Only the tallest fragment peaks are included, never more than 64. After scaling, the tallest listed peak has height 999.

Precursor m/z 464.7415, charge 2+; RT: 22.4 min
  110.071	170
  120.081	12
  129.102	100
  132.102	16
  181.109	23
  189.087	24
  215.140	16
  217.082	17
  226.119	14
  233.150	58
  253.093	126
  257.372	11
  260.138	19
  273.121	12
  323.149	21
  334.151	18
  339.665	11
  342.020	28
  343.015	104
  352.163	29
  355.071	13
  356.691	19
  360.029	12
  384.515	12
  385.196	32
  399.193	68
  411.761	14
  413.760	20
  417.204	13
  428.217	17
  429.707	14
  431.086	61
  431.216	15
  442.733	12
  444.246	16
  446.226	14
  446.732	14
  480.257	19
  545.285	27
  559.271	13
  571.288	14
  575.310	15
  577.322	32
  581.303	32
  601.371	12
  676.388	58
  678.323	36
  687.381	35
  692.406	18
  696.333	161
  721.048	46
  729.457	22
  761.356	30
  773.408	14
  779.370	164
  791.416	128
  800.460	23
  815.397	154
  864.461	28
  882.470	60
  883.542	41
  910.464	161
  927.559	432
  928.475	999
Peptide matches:
  HDVKTDTL (very strong, 99%)
Calculated monoisotopic mass: 927.4662 Da | Matched intensity: 55% | Bond coverage: 7 of 7 | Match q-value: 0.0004 | From protein: Chromodomain-helicase-DNA-binding protein 6 (CHD6, Q8TD26) | Protein's organism: Homo sapiens
Annotation: immonium H 110.071 | y1 132.102 | y2-H2O 215.140 | y2 233.150 | b2 253.093 | b3-H2O 334.151 | b6-H2O 2+ 339.665 | b3 352.163 | b7 2+ 399.193 | y4-H2O 431.216 | int(DVKT) 444.246 | int(KTDT) 446.226 | b4 480.257 | y5 577.322 | b5 581.303 | y6 676.388 | b6-H2O 678.323 | b6 696.333 | y7-H2O 773.408 | b7-H2O 779.370 | y7 791.416 | precursor 928.475

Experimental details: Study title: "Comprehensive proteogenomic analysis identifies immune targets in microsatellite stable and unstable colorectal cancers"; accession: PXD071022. The sample derives from Homo sapiens. Sample conditions: material: primary tumor tissue (large intestine); clinical group: colorectal adenocarcinoma; extract: HLA class I peptides (W6/32 immunoprecipitation). There was no protease digestion in this experiment. Data were collected on Orbitrap Ascend.